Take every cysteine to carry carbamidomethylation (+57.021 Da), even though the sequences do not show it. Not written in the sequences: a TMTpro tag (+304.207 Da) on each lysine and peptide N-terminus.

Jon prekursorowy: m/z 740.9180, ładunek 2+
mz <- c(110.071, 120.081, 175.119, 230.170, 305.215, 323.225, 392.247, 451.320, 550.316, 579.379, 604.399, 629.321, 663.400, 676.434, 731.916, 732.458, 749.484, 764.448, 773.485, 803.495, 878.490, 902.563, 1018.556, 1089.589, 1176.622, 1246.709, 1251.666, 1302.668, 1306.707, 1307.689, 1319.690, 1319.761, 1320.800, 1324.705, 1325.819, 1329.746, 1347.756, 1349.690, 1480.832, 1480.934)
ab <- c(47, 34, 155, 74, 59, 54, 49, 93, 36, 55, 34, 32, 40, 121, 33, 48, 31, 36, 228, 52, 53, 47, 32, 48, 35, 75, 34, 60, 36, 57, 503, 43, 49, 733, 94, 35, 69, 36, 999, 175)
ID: SASITNLSLDR, 90%
Modifications: only the fixed ones | Monoisotopic mass: 1479.8218 Da | Precursor error: -0.2 ppm | Bonds covered: 7 of 10 | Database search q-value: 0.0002 | Protein: 1-phosphatidylinositol 3-phosphate 5-kinase (Pikfyve, A0A8I5YBG1) | Position in protein: 337-347 | Protein's organism: Rattus norvegicus | Neutral mass: 1479.821 Da | Order taken from the database: L7-D10
Explained peaks:
175.119,y(1)
1018.556,y(9)
1089.589,y(10)
392.247,b(1)
550.316,b(3)
663.400,b(4)
764.448,b(5)
878.490,b(6)
1306.707,b(10)
731.916,prec-H2O++
1480.832,prec
305.215,intact tag

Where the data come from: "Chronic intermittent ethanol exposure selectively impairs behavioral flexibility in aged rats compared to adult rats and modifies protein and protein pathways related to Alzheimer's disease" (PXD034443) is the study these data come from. The sample was obtained from Rattus norvegicus. Recorded for this sample: material: hippocampus; time: young adult (8 weeks old at start); tmt mix: ethanol gavage and water gavage rats; fraction: 2. Enzyme: trypsin. The instrument in this experiment was Q Exactive HF.